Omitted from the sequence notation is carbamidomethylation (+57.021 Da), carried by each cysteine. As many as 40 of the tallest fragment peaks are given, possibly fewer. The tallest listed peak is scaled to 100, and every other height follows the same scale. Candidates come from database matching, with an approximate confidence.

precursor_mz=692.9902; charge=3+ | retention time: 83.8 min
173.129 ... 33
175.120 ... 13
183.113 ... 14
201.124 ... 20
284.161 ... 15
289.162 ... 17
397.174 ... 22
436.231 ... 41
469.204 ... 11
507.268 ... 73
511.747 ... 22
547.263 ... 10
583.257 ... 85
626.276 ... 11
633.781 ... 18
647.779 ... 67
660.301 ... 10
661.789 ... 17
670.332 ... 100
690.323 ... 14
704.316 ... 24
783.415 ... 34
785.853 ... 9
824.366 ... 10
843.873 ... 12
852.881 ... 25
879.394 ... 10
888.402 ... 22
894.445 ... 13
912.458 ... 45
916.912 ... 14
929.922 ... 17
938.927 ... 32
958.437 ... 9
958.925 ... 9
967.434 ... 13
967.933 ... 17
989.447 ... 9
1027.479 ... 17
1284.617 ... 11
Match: VTTAGPIDGSIDELYAFGGR with a calcium ion in place of two protons (+37.947 Da); the site is not settled
Certainty: probable
Protein's organism: Ectocarpus siliculosus
Annotated peaks:
173.129 ... 33 a2
175.120 ... 13 y1
183.113 ... 14 b2-H2O
201.124 ... 20 b2
284.161 ... 15 b3-H2O
289.162 ... 17 y3
397.174 ... 22 ?
436.231 ... 41 y4
469.204 ... 11 ?
507.268 ... 73 y5
511.747 ... 22 ?
547.263 ... 10 ?
583.257 ... 85 ?
626.276 ... 11 ?
633.781 ... 18 ?
647.779 ... 67 ?
660.301 ... 10 ?
661.789 ... 17 ?
670.332 ... 100 y6
690.323 ... 14 ?
704.316 ... 24 ?
783.415 ... 34 y7
785.853 ... 9 ?
824.366 ... 10 y15++
843.873 ... 12 y16-H2O++
852.881 ... 25 y16++
879.394 ... 10 y17-H2O++
888.402 ... 22 y17++
894.445 ... 13 y8-H2O
912.458 ... 45 y8
916.912 ... 14 ?
929.922 ... 17 y18-H2O++
938.927 ... 32 y18++
958.437 ... 9 ?
958.925 ... 9 ?
967.434 ... 13 ?
967.933 ... 17 ?
989.447 ... 9 y19++
1027.479 ... 17 y9
1284.617 ... 11 y12

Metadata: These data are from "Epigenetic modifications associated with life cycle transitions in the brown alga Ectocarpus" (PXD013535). This one is from Ectocarpus siliculosus. The protease here was trypsin. Instrument and fragmentation method: Q Exactive HF-X, HCD.